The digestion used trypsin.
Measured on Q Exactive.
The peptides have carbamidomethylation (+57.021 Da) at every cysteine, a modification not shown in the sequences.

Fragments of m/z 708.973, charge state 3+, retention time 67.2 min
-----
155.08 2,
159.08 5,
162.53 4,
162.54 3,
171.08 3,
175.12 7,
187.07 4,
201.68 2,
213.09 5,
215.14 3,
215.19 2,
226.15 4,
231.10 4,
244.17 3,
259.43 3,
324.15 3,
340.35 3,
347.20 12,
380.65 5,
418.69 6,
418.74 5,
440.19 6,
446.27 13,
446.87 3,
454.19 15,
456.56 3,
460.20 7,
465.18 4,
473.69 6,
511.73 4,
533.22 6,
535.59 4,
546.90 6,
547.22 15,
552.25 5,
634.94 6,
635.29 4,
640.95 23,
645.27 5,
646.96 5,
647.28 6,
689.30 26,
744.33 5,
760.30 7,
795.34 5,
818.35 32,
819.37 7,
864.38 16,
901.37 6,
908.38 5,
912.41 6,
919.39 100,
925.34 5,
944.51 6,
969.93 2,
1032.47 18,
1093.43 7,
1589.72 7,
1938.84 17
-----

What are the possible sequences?
ADPDHDHTGFLTEY[+79.9663]VATR
Reliability: 99%

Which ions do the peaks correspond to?
  159.08 a2
  175.12 y1
  187.07 b2
  213.09 internal DP
  215.14 internal LT
  231.10 internal TE
  347.20 y3
  446.27 y4
  460.20 y7^2+
  465.18 internal DPDH
  473.69 b9^2+
  547.22 b10^2+
  645.27 b12-H2O^2+
  689.30 y5
  818.35 y6
  901.37 y7-H2O
  919.39 y7
  969.93 y16^2+
  1032.47 y8
  1093.43 b10
  1938.84 y16

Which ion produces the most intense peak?
It is y7 at m/z 919.39: the last 7 residues (TEYVATR), charge 1+.

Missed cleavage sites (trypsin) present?
Missed cleavages: none.

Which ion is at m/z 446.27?
The ion y4 accounts for m/z 446.27: the last 4 residues (VATR), charge 1+.

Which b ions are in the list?
b2, b9 and b10.